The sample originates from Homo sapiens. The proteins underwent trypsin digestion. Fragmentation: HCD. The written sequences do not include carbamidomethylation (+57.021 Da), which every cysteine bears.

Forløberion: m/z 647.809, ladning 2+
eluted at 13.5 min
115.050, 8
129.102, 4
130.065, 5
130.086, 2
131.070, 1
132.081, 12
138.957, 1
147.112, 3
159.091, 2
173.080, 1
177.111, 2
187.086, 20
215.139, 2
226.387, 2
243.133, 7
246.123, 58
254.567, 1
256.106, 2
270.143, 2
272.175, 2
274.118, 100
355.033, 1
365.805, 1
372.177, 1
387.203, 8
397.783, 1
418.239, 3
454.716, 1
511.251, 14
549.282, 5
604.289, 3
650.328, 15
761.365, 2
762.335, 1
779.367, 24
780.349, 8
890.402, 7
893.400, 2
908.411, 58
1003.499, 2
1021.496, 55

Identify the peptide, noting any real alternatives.
1) SWIEETMRDK (99%)

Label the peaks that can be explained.
129.102 -> y1-H2O, 130.086 -> y1-NH3, 147.112 -> y1, 159.091 -> immonium W, 215.139 -> int IE-CO, 243.133 -> int IE, 246.123 -> a2, 256.106 -> b2-H2O, 274.118 -> b2, 372.177 -> int IEE, 387.203 -> b3, 418.239 -> y3, 511.251 -> y8(2+), 549.282 -> y4, 604.289 -> y9(2+), 650.328 -> y5, 761.365 -> y6-H2O, 779.367 -> y6, 890.402 -> y7-H2O, 908.411 -> y7, 1021.496 -> y8